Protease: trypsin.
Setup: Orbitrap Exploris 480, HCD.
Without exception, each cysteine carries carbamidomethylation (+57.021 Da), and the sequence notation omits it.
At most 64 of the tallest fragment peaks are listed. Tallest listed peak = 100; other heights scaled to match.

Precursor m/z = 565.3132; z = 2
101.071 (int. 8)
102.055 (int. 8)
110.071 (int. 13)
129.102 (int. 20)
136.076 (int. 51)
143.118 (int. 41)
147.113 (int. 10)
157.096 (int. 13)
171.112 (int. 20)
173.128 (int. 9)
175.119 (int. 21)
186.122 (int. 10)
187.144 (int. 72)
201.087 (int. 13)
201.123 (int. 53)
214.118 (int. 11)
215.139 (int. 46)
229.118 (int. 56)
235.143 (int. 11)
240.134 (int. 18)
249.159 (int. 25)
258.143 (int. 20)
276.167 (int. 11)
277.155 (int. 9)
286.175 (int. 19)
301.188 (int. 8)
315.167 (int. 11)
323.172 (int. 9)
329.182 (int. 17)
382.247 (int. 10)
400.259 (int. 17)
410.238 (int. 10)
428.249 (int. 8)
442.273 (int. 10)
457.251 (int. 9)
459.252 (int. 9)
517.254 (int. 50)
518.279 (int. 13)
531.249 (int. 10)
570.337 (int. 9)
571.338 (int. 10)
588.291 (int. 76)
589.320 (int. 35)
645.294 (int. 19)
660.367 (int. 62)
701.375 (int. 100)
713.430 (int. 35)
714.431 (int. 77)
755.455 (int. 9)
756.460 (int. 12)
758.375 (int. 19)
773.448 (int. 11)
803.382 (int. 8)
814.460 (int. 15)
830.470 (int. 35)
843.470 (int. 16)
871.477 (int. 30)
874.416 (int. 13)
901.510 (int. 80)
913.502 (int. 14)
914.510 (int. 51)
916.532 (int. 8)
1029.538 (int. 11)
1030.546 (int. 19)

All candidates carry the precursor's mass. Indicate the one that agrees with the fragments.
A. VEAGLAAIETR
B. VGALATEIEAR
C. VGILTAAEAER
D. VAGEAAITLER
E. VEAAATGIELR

A - VEAGLAAIETR. b and y ions that find a matching peak: 9 for A, 3 for B, 3 for C, 4 for D and 5 for E.

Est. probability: 99%
Marked peaks:
901.510  y9+
660.367  y6+
229.118  b2+
201.123  a2+
830.470  y8+
589.320  y5+
175.119  y1+
1030.546  y10+
276.167  y2+
773.448  y7+
102.055  Imm-E
Probably mixed in: VGTGIIAGGPMR [z=2] - b2+ 157.096, b3+ 258.143, b4+ 315.167, b5+ 428.249, y5+ 517.254, y6+ 588.291, y7+ 701.375, y8+ 814.460, y9+ 871.477